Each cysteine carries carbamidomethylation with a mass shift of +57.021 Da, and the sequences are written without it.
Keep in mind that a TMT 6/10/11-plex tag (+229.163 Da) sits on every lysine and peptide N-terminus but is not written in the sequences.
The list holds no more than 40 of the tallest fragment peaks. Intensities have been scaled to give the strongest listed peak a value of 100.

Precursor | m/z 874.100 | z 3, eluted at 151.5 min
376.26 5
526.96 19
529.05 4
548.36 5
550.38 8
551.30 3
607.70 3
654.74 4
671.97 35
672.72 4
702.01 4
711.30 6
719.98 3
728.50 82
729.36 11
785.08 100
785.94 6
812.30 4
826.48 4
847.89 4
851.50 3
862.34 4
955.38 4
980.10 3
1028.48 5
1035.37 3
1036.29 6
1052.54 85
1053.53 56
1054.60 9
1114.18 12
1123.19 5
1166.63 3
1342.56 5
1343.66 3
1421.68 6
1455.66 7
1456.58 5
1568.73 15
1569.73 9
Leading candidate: VFIM[Oxidation]DSCDELIPEYLN[Deamidated]FIR (confidence 80%)
Assignments: 550.38 y4 | 826.48 y6 | 955.38 y7 | 1052.54 y8 | 526.96 y8++ | 851.50 b5 | 1342.56 b9 | 671.97 b9++ | 1455.66 b10 | 728.50 b10++ | 1568.73 b11 | 785.08 b11++ | 1036.29 b15++ | 551.30 y4 isotope | 1053.53 y8 isotope | 1343.66 b9 isotope | 1456.58 b10 isotope | 1569.73 b11 isotope

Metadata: Source organism: Homo sapiens. Experimental condition: fraction: 5. Cleavage enzyme: trypsin. The spectra come from Orbitrap Fusion Lumos, and fragmentation was by CID. Fragment tolerance: 0.5 m/z.